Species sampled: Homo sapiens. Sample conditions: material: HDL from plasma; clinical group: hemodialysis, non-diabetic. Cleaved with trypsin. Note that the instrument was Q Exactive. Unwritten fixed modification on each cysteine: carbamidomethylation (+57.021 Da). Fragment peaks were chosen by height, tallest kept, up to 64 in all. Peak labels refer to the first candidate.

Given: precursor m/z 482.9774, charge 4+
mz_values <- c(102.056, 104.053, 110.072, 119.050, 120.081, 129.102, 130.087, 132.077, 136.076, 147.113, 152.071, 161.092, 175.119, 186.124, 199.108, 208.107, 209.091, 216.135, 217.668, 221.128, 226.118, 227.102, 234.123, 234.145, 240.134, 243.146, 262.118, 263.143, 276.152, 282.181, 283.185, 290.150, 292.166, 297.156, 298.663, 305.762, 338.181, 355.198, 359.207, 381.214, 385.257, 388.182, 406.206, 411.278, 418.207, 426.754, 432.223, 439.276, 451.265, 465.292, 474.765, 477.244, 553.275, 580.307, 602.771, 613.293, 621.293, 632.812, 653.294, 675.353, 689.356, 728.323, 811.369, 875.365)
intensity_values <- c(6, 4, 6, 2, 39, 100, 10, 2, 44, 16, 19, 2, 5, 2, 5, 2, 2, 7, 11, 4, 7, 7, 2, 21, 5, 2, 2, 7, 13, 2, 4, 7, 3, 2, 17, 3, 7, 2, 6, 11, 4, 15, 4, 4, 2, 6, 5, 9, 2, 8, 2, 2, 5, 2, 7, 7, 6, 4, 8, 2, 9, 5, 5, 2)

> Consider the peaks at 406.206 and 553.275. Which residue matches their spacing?
It works out to 147.069, which fits phenylalanine (F) (residue mass 147.068).

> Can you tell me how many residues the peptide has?
Residue count: 16.

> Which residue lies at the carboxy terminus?
Lysine, K.

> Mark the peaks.
147.113 is y1 +K; 234.145 is y2 +S; 381.214 is y3 +F; 728.323 is y6 +DMT; 875.365 is y7 +M(+15.99); 602.771 is y10^2 +SNK; 653.294 is y11^2 +T; 292.166 is b2 +YK; 406.206 is b3 +N; 553.275 is b4 +F; 129.102 is y1-H2O; 130.087 is y1-NH3; 216.135 is y2-H2O; 811.369 is y7-CH4SO; 621.293 is y11-CH4SO^2; 104.053 is immonium M; 120.081 is immonium F; 136.076 is immonium Y

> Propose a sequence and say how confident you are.
YKNFATSNKM(+15.99)DMTFSK
Conf.: 95%

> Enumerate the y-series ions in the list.
y1, y2, y3, y6, y7, y10 and y11.

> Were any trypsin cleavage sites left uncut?
2: after K2 and K9.

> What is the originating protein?
Apolipoprotein B-100 (APOB, P04114), residues 1578 to 1593.

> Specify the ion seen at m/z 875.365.
The m/z 875.365 peak is y7, meaning the last 7 residues (MDMTFSK), charge 1+.